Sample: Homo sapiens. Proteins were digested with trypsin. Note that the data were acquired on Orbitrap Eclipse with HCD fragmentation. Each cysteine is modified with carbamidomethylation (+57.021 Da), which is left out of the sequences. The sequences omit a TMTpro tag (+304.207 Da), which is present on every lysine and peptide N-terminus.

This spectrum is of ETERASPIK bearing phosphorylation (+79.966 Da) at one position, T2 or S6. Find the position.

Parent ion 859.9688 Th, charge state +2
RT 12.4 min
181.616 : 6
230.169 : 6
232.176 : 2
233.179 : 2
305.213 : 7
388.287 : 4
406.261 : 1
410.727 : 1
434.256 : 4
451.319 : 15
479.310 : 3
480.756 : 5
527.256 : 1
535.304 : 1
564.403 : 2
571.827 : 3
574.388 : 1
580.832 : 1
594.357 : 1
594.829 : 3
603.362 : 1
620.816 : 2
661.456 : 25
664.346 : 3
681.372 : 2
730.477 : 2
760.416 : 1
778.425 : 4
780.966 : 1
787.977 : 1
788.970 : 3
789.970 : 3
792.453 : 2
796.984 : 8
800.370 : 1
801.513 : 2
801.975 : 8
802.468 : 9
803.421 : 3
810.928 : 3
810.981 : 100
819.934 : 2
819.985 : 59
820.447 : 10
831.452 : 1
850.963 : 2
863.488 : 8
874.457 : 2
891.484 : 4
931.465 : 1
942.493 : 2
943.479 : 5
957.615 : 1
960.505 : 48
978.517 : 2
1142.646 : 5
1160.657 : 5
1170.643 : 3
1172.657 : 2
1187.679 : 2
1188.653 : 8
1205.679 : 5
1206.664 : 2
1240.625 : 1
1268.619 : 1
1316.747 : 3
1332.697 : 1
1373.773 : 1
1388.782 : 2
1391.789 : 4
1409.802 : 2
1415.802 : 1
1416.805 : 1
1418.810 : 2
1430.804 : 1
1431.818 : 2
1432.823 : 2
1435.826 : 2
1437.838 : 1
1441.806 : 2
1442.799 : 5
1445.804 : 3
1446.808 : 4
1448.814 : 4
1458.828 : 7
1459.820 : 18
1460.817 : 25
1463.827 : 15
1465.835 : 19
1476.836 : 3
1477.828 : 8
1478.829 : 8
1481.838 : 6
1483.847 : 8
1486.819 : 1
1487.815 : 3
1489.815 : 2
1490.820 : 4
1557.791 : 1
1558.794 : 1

When tested against b3 at 664.346, b4 at 820.447 and b5 at 891.484, the placement at S6 holds and the placement at T2 does not. It is on S6, making the peptide ETERAS[Phospho]PIK.

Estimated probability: 0.99
Ion assignments:
305.213,cleaved tag
406.261,a1
410.727,b4++
434.256,b1
451.319,y1
479.310,y6-H3PO4++
480.756,b6-H3PO4++
535.304,b2
564.403,y2
594.357,y8-H3PO4++
661.456,y3
664.346,b3
730.477,y4-H3PO4
792.453,a4
801.513,y5-H3PO4
803.421,b4-NH3
810.981,prec-H3PO4++
820.447,b4
850.963,prec-H2O++
863.488,a5
874.457,b5-NH3
891.484,b5
957.615,y6-H3PO4
960.505,b6-H3PO4
1170.643,b8-H3PO4
1240.625,a8
1268.619,b8